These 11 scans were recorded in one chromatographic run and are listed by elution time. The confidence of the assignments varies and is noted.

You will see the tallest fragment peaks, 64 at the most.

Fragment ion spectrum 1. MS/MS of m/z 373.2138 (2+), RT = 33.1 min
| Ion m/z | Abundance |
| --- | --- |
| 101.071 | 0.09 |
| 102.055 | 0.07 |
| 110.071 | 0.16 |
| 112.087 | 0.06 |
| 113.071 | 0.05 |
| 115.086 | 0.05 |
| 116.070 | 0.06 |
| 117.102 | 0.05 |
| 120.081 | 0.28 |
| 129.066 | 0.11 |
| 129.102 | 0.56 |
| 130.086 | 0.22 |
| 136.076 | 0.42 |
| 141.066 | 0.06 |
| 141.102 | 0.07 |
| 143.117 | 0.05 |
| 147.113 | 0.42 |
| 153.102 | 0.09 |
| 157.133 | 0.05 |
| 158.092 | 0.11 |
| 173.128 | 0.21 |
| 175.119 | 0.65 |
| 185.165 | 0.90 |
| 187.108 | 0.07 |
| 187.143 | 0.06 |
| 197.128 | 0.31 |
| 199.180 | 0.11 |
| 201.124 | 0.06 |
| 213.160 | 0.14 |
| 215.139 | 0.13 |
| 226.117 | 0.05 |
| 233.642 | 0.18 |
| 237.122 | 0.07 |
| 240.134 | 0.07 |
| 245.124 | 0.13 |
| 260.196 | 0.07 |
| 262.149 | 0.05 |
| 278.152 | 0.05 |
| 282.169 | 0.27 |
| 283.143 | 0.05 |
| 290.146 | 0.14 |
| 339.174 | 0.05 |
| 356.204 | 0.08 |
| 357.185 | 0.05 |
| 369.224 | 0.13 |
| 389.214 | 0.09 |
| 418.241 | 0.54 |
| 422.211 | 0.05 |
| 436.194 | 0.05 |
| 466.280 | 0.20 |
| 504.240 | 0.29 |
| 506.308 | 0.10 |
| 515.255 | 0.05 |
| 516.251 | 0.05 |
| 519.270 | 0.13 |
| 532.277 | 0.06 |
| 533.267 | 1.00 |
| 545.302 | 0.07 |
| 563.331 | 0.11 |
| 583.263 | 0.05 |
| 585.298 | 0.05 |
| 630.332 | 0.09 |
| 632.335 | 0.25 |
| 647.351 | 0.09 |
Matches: {"LVDGVSR": "confident, 98%"}
Explained intensity: 37%
Labelled peaks: {"175.119": "y1", "262.149": "y2", "418.241": "y4", "533.267": "y5", "632.335": "y6", "213.160": "b2", "158.092": "y1-NH3", "245.124": "y2-NH3", "515.255": "y5-H2O", "185.165": "a2", "112.087": "imm R-NH3"}

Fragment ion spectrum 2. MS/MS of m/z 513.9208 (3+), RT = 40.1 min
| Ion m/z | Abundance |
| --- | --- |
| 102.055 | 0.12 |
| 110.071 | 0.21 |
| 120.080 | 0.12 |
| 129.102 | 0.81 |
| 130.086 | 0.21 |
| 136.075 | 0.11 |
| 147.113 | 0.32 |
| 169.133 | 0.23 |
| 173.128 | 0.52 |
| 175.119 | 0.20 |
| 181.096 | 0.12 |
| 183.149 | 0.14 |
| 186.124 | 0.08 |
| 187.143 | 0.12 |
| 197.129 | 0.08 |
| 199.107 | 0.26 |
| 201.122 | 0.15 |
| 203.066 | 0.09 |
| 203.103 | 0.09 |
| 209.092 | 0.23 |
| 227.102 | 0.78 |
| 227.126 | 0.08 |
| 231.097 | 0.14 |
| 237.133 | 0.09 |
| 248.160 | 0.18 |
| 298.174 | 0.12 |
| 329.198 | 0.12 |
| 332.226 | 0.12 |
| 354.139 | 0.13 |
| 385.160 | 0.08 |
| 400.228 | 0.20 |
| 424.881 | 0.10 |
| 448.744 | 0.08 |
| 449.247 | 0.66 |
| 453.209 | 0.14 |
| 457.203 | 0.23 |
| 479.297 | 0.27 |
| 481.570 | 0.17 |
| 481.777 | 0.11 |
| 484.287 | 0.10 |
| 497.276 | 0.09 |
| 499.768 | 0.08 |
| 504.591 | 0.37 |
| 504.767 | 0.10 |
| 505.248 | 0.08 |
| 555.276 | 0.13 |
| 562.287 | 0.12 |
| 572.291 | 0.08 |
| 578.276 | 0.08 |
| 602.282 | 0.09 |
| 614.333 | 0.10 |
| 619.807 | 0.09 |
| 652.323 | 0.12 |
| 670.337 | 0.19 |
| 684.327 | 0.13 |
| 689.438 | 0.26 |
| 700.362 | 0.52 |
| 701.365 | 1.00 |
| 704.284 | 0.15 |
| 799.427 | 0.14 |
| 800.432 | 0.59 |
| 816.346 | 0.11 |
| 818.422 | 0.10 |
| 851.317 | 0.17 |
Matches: {"SDERESM(+15.99)PIFGKK": "probable, 90%"}
Explained intensity: 20%
Labelled peaks: {"147.113": "y1", "332.226": "y3", "479.297": "y4", "689.438": "y6", "203.066": "b2", "704.284": "b6", "851.317": "b7", "129.102": "y1-H2O", "130.086": "y1-NH3", "102.055": "imm E", "120.080": "imm F"}

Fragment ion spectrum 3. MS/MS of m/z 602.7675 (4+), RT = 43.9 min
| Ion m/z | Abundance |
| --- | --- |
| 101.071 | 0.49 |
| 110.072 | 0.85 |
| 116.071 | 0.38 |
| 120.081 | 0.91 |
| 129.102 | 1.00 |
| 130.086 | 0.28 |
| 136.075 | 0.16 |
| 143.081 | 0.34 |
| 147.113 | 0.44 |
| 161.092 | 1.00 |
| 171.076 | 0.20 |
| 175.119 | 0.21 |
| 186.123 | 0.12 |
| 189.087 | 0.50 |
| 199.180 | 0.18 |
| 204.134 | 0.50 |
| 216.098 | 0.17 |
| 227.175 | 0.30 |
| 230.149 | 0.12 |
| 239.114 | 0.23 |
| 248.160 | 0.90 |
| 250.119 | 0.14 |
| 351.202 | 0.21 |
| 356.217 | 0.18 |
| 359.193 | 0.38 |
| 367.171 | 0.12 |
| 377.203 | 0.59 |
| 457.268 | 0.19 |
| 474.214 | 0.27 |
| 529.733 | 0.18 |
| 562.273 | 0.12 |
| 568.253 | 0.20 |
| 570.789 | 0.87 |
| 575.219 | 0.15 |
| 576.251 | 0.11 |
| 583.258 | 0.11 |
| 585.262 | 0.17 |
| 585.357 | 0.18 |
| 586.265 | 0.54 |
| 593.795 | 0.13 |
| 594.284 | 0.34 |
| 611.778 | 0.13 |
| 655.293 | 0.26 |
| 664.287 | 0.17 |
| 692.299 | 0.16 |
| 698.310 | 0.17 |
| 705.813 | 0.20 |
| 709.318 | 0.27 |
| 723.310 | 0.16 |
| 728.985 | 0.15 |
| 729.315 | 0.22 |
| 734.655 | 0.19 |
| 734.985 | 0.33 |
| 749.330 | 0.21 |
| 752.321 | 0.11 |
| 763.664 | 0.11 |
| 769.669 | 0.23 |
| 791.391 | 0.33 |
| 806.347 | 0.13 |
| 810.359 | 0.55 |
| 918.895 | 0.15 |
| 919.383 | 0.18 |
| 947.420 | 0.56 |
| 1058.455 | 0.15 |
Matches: {"TSQTHQNNSTSFQHTDENFGK": "confident, 99%"}
Explained intensity: 55%
Labelled peaks: {"147.113": "y1", "204.134": "y2", "351.202": "y3", "594.284": "y5", "709.318": "y6", "810.359": "y7", "947.420": "y8", "474.214": "y8(2+)", "611.778": "y10(2+)", "655.293": "y11(2+)", "705.813": "y12(2+)", "749.330": "y13(2+)", "806.347": "y14(2+)", "664.287": "y17(3+)", "769.669": "y20(3+)", "189.087": "b2", "129.102": "y1-H2O", "130.086": "y1-NH3", "186.123": "y2-H2O", "1058.455": "y9-NH3", "529.733": "y9-NH3(2+)", "918.895": "y16-NH3(2+)", "171.076": "b2-H2O", "161.092": "a2", "216.098": "int SQ", "239.114": "int TH", "367.171": "int QTH", "101.071": "imm Q", "110.072": "imm H", "120.081": "imm F"}

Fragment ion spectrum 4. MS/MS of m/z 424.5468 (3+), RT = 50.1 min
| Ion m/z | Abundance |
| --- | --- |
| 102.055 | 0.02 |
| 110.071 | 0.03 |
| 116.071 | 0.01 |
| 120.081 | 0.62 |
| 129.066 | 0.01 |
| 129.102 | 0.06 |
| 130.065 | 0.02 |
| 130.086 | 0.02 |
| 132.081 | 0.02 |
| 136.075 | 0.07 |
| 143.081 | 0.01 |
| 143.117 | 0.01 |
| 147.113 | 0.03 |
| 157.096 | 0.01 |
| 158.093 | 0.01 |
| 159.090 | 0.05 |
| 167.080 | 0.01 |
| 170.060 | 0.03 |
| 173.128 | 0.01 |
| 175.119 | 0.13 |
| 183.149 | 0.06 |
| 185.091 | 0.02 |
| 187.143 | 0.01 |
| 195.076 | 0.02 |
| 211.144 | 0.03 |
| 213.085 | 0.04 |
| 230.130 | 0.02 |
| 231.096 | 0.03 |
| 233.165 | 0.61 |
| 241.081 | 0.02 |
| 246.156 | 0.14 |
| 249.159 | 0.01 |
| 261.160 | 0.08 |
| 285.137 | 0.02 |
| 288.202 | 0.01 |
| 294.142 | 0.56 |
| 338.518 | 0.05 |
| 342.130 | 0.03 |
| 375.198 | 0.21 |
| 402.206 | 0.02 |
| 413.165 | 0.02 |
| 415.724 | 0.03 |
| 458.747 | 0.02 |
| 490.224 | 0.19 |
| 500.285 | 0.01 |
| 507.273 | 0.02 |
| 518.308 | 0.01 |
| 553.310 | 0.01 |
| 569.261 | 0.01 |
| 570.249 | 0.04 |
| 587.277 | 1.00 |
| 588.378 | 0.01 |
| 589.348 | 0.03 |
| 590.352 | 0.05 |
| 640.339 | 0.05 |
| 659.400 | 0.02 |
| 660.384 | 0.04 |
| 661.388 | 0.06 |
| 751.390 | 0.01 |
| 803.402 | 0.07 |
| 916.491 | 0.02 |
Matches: {"EEPLYSSYKR": "probable, 90%"}
Explained intensity: 11%
Labelled peaks: {"175.119": "y1", "553.310": "y4", "640.339": "y5", "803.402": "y6", "402.206": "y6(2+)", "916.491": "y7", "458.747": "y7(2+)", "507.273": "y8(2+)", "338.518": "y8(3+)", "158.093": "y1-NH3", "241.081": "b2-H2O", "102.055": "a1", "231.096": "a2", "136.075": "imm Y"}

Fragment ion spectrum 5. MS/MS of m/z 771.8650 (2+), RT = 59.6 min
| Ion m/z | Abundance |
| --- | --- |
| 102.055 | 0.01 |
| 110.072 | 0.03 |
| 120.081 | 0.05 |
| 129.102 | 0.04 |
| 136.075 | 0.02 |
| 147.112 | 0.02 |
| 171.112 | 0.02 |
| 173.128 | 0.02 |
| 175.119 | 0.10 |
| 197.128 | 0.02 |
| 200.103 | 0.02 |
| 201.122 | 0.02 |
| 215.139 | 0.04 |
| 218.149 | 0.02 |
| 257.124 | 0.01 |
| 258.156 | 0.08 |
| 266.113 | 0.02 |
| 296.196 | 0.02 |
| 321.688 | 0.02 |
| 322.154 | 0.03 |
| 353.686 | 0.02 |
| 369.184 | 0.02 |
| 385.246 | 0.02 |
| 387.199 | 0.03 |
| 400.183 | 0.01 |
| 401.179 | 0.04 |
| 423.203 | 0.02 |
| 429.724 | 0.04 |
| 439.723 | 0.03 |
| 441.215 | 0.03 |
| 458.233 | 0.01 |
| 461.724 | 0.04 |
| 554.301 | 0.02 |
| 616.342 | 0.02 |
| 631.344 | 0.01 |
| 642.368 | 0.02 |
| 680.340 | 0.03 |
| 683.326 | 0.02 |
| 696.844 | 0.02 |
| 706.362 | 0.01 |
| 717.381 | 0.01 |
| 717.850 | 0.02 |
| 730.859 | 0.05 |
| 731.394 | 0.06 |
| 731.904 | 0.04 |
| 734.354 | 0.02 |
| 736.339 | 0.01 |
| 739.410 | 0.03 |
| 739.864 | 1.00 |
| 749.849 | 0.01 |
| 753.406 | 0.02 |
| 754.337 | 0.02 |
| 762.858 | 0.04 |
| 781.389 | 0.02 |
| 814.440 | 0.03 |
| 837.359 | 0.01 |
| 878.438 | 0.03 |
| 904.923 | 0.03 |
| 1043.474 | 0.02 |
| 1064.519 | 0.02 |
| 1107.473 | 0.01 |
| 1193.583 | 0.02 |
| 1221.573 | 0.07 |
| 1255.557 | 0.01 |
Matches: {"LGFTSDTDRVEM(+15.99)R": "probable, 90%"}
Explained intensity: 60%
Labelled peaks: {"175.119": "y1", "322.154": "y2", "706.362": "y5", "461.724": "y7(2+)", "171.112": "b2", "837.359": "b8", "1221.573": "b11", "258.156": "y2-CH4SO", "387.199": "y3-CH4SO", "642.368": "y5-CH4SO", "429.724": "y7-CH4SO(2+)", "1107.473": "y9-NH3", "1193.583": "a11", "739.864": "precursor-CH4SO(2+)", "762.858": "precursor-H2O(2+)", "102.055": "imm E", "120.081": "imm F"}

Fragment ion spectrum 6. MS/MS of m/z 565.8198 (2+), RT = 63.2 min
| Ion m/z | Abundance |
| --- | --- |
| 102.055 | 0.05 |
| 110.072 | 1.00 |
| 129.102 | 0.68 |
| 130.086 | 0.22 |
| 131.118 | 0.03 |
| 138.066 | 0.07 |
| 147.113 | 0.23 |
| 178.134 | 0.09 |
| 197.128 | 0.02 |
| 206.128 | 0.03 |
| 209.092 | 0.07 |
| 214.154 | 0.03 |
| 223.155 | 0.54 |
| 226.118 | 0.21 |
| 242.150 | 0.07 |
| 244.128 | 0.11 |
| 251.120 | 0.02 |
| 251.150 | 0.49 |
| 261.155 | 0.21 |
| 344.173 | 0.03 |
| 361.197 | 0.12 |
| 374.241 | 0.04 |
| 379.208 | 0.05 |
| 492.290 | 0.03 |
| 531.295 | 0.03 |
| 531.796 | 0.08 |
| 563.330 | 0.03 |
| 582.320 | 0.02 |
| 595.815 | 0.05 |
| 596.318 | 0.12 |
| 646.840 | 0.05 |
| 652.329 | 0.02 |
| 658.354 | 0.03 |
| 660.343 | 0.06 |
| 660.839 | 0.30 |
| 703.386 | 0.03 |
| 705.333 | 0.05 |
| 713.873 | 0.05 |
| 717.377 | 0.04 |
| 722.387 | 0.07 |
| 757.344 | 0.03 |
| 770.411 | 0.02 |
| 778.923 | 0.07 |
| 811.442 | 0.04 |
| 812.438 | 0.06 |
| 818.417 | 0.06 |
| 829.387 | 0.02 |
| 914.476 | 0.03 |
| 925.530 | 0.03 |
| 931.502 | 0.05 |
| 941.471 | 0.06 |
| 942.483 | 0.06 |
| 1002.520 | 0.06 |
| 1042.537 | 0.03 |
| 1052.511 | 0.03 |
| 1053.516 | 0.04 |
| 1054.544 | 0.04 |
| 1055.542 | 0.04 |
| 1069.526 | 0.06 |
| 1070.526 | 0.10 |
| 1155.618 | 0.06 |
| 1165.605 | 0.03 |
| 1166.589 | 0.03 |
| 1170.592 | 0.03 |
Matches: {"KAILTQWDR": "likely, 75%", "KAILTQDWR": "unlikely, 10%", "none of these": "unlikely, 15%"}
The peaks leave doubt about the order of one residue pair.
Labelled peaks (first sequence): {"705.333": "y5", "818.417": "y6", "931.502": "y7", "1002.520": "y8", "914.476": "y7-NH3"}

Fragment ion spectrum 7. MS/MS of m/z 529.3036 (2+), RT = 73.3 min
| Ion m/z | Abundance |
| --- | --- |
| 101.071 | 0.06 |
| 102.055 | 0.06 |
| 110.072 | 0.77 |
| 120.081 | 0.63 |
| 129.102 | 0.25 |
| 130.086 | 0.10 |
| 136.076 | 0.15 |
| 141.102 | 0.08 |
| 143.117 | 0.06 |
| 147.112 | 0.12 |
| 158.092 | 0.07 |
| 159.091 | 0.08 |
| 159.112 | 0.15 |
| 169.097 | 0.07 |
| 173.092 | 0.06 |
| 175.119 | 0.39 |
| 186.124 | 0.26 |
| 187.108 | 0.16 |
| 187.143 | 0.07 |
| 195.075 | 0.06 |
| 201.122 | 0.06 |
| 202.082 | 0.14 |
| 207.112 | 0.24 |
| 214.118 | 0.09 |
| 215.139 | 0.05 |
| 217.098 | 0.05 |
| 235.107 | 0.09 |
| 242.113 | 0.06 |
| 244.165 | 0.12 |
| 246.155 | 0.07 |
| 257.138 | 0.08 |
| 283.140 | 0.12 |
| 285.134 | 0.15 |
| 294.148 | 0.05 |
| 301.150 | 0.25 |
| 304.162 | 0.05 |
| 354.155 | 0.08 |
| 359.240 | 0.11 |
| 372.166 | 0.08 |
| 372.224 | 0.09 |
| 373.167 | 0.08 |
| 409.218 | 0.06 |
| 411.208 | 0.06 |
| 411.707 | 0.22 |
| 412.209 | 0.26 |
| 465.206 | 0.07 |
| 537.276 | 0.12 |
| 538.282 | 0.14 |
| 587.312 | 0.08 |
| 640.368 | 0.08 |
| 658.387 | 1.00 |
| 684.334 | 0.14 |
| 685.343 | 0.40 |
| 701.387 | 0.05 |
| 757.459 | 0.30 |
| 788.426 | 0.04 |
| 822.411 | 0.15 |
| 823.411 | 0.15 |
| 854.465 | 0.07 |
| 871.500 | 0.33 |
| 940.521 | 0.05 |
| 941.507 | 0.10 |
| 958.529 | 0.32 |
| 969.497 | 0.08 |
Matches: {"VSNVEGILAR": "confident, 99%"}
Explained intensity: 36%
Labelled peaks: {"175.119": "y1", "246.155": "y2", "359.240": "y3", "658.387": "y6", "757.459": "y7", "871.500": "y8", "958.529": "y9", "187.108": "b2", "301.150": "b3", "158.092": "y1-NH3", "854.465": "y8-NH3", "940.521": "y9-H2O", "941.507": "y9-NH3", "169.097": "b2-H2O", "283.140": "b3-H2O", "159.112": "a2", "102.055": "imm E"}

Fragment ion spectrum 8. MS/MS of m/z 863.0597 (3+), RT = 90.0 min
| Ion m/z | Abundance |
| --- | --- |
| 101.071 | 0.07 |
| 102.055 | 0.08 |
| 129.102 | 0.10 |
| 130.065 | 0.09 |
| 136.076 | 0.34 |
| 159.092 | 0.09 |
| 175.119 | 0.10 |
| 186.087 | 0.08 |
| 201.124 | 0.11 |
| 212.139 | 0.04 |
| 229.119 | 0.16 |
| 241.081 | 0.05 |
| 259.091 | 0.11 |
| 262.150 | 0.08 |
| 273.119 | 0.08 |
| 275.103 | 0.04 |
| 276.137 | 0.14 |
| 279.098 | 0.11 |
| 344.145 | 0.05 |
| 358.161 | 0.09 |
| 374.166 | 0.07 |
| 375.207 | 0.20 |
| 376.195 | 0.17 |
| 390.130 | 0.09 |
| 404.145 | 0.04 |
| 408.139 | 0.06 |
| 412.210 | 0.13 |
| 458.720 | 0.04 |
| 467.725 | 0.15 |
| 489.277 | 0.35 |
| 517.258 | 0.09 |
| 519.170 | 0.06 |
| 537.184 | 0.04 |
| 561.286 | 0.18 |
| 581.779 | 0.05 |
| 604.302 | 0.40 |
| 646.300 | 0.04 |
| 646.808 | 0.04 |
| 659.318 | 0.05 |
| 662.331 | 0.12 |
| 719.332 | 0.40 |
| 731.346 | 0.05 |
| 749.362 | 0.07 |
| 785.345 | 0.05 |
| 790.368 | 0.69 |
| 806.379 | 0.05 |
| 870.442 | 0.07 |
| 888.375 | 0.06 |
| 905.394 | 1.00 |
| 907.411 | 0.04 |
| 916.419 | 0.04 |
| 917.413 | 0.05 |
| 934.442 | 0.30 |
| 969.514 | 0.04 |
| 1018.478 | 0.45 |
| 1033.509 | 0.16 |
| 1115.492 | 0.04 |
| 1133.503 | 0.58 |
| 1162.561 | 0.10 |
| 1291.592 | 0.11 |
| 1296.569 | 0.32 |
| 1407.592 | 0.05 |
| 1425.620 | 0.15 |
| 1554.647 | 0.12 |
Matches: {"M(+15.99)KVWTSGQVEEYDLDADDINSR": "confident, 99%"}
Explained intensity: 94%
Labelled peaks: {"175.119": "y1", "262.150": "y2", "376.195": "y3", "489.277": "y4", "604.302": "y5", "719.332": "y6", "790.368": "y7", "905.394": "y8", "1018.478": "y9", "1133.503": "y10", "1296.569": "y11", "1425.620": "y12", "1554.647": "y13", "276.137": "b2", "375.207": "b3", "561.286": "b4", "662.331": "b5", "749.362": "b6", "806.379": "b7", "934.442": "b8", "467.725": "b8(2+)", "1033.509": "b9", "517.258": "b9(2+)", "1162.561": "b10", "581.779": "b10(2+)", "1291.592": "b11", "646.300": "b11(2+)", "785.345": "b13(2+)", "888.375": "y8-NH3", "1115.492": "y10-H2O", "1407.592": "y12-H2O", "212.139": "b2-CH4SO", "731.346": "b6-H2O", "870.442": "b8-CH4SO", "917.413": "b8-NH3", "458.720": "b8-H2O(2+)", "969.514": "b9-CH4SO", "186.087": "int GQ", "201.124": "int VE-CO", "229.119": "int VE", "241.081": "int EE-H2O", "259.091": "int EE", "273.119": "int SGQ", "279.098": "int YD", "344.145": "int DLD", "358.161": "int VEE", "374.166": "int TSGQ", "390.130": "int EYD-H2O", "408.139": "int EYD", "537.184": "int EEYD", "101.071": "imm Q", "102.055": "imm E", "136.076": "imm Y", "159.092": "imm W", "646.808": "b11(2+) iso1"}

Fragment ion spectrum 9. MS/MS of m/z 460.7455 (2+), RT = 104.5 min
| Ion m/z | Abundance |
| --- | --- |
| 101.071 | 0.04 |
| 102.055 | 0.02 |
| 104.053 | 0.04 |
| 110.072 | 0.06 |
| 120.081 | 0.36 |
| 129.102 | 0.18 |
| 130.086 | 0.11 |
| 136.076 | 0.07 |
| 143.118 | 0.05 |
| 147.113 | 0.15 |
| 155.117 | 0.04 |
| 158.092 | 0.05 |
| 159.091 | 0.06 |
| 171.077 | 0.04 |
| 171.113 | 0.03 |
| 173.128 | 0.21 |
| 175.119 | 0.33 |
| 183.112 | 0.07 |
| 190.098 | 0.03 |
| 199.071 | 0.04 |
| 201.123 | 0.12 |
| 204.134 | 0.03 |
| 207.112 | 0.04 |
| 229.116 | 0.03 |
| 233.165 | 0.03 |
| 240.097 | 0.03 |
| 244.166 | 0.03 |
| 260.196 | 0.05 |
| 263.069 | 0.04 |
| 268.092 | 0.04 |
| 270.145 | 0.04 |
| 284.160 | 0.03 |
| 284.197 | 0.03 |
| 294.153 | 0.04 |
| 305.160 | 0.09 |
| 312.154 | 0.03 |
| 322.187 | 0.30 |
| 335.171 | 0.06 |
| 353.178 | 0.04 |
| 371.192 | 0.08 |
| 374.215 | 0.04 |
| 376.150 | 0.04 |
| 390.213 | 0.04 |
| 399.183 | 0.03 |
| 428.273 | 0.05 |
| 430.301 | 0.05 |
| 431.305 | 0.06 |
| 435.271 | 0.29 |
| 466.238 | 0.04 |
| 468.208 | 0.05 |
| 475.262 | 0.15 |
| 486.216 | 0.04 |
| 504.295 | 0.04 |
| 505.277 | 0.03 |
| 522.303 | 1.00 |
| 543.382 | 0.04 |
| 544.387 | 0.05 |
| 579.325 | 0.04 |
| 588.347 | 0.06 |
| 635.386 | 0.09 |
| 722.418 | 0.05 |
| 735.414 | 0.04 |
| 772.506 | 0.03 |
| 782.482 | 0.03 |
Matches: {"(-17.03)-QSSLSLFR": "confident, 99%"}
Explained intensity: 61%
Labelled peaks: {"175.119": "y1", "322.187": "y2", "435.271": "y3", "522.303": "y4", "635.386": "y5", "722.418": "y6", "199.071": "b2", "399.183": "b4", "486.216": "b5", "158.092": "y1-NH3", "305.160": "y2-NH3", "504.295": "y4-H2O", "505.277": "y4-NH3", "268.092": "b3-H2O", "468.208": "b5-H2O", "171.077": "a2", "371.192": "a4", "173.128": "int SL-CO", "183.112": "int SL-H2O", "201.123": "int SL", "101.071": "imm Q", "120.081": "imm F"}

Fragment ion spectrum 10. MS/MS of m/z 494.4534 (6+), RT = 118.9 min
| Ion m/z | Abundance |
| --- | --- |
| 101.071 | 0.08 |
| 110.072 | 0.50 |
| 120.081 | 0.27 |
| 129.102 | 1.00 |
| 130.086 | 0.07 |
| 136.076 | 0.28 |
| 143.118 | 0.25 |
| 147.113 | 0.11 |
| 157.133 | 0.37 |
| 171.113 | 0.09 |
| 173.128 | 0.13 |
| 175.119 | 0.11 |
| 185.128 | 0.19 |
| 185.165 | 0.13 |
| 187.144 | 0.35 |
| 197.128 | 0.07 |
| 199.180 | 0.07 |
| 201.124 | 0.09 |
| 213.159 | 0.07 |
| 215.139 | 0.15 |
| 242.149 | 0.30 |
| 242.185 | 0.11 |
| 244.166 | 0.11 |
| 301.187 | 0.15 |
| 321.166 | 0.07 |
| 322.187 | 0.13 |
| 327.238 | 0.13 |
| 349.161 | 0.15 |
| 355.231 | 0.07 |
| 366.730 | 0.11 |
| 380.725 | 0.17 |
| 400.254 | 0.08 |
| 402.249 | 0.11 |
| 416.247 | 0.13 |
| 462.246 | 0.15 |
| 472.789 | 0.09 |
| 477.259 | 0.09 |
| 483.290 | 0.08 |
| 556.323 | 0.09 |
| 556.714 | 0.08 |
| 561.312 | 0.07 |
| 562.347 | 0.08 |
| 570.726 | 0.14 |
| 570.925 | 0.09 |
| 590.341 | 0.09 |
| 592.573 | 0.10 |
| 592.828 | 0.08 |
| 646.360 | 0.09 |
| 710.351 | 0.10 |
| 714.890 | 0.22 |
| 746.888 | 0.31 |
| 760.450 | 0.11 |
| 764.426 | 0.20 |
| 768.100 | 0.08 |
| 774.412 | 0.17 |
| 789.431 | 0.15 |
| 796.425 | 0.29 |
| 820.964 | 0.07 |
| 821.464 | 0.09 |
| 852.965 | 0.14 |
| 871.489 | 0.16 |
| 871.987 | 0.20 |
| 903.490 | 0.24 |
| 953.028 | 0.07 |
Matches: {"LAGLLKPGGHLVTLVTLRFQHYM(+15.99)VGPK": "confident, 99%"}
Explained intensity: 65%
Labelled peaks: {"147.113": "y1", "244.166": "y2", "301.187": "y3", "400.254": "y4", "710.351": "y6", "746.888": "y12(2+)", "796.425": "y13(2+)", "852.965": "y14(2+)", "903.490": "y15(2+)", "953.028": "y16(2+)", "789.431": "y21(3+)", "185.128": "b2", "242.149": "b3", "355.231": "b4", "472.789": "b10(2+)", "129.102": "y1-H2O", "130.086": "y1-NH3", "483.290": "y5-CH4SO", "646.360": "y6-CH4SO", "714.890": "y12-CH4SO(2+)", "764.426": "y13-CH4SO(2+)", "820.964": "y14-CH4SO(2+)", "871.489": "y15-CH4SO(2+)", "157.133": "a2", "327.238": "a4", "349.161": "int PGGH", "462.246": "int PGGHL", "561.312": "int PGGHLV", "101.071": "imm Q", "110.072": "imm H", "120.081": "imm F", "136.076": "imm Y", "821.464": "y14-CH4SO(2+) iso1", "871.987": "y15-CH4SO(2+) iso1"}

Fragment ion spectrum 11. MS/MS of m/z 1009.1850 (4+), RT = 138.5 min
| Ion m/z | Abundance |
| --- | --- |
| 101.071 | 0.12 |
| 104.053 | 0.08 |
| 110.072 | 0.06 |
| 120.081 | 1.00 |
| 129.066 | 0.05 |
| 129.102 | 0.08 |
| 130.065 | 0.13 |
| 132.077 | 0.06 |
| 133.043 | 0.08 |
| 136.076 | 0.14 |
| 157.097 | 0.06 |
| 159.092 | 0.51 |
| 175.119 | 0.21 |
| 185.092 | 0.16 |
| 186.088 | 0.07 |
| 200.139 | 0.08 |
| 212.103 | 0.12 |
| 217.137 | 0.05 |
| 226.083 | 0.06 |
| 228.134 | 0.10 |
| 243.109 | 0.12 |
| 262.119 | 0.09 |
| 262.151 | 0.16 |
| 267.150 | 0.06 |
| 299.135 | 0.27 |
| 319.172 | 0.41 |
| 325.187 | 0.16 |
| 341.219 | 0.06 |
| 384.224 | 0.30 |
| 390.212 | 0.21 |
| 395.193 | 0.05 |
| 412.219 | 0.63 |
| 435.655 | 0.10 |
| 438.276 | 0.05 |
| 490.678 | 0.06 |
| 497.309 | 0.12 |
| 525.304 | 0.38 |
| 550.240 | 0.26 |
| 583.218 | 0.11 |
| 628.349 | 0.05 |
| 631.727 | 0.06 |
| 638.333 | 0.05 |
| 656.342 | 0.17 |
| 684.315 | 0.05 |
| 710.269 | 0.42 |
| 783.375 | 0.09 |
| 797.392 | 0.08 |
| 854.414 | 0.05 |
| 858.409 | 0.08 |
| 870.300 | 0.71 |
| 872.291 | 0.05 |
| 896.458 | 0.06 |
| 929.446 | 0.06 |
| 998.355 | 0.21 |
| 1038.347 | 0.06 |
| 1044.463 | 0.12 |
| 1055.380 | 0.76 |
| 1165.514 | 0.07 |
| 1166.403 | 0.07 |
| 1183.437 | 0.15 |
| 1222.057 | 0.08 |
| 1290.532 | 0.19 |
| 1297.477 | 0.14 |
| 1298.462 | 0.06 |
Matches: {"SPNIIMSDADMDWAVEQAHFALFFNQGQC(+57.02)C(+57.02)C(+57.02)AGSR": "confident, 99%"}
Explained intensity: 89%
Labelled peaks: {"175.119": "y1", "262.151": "y2", "319.172": "y3", "390.212": "y4", "550.240": "y5", "710.269": "y6", "870.300": "y7", "435.655": "y7(2+)", "998.355": "y8", "1055.380": "y9", "1183.437": "y10", "1297.477": "y11", "185.092": "b2", "299.135": "b3", "412.219": "b4", "525.304": "b5", "656.342": "b6", "858.409": "b8", "929.446": "b9", "1044.463": "b10", "1290.532": "b12", "1165.514": "b21(2+)", "1222.057": "b22(2+)", "490.678": "y8-H2O(2+)", "1038.347": "y9-NH3", "1166.403": "y10-NH3", "583.218": "y10-H2O(2+)", "395.193": "b4-NH3", "638.333": "b6-H2O", "157.097": "a2", "384.224": "a4", "497.309": "a5", "628.349": "a6", "129.066": "int AG", "186.088": "int QG", "200.139": "int NI-CO", "212.103": "int PN", "228.134": "int NI", "243.109": "int NQ", "262.119": "int FN", "325.187": "int PNI", "341.219": "int NII", "101.071": "imm Q", "104.053": "imm M", "110.072": "imm H", "120.081": "imm F", "133.043": "imm C(cam)", "159.092": "imm W"}

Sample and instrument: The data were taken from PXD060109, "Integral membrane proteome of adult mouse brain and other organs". Species: Mus musculus. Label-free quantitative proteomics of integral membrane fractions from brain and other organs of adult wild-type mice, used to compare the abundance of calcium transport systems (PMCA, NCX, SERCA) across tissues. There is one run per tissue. Digested with trypsin.